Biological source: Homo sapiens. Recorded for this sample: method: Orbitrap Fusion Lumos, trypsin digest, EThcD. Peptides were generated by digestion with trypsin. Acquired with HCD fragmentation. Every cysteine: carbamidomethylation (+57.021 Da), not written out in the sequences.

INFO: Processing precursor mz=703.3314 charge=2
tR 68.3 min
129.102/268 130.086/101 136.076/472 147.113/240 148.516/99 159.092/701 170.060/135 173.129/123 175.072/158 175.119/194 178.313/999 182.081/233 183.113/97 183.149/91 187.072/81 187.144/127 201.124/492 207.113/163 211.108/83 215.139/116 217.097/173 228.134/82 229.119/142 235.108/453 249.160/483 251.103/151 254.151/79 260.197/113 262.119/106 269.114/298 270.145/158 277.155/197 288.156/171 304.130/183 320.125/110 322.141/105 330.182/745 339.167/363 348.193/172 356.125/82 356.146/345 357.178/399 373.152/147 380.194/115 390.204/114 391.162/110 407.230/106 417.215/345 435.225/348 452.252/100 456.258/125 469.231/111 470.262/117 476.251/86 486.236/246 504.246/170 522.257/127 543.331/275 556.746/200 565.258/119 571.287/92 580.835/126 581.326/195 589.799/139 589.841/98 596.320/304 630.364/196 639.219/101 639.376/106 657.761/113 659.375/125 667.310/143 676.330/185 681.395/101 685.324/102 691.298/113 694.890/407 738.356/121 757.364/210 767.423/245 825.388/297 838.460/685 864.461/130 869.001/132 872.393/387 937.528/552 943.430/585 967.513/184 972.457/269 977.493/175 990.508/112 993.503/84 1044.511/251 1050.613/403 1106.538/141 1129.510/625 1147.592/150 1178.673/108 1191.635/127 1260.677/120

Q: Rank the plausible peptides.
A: LYWADWDTHAK
Confidence: secure, 99%

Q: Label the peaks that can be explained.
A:
imm(W)	159.092
y9	1129.510
y8	943.430
y2-NH3	201.124
a2	249.160
imm(Y)	136.076
y7	872.393
y1-H2O	129.102
y1	147.113
y6	757.364
y9-NH3++	556.746
b2	277.155
internal WAD	373.152
y4	456.258
y9++	565.258
y1-NH3	130.086
y5	571.287

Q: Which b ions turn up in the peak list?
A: b2.

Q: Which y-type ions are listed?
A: y1, y4, y5, y6, y7, y8 and y9.

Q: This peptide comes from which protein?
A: Low-density lipoprotein receptor-related protein 2 (LRP2, P98164), residues 2521 to 2531.

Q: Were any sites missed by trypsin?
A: Zero.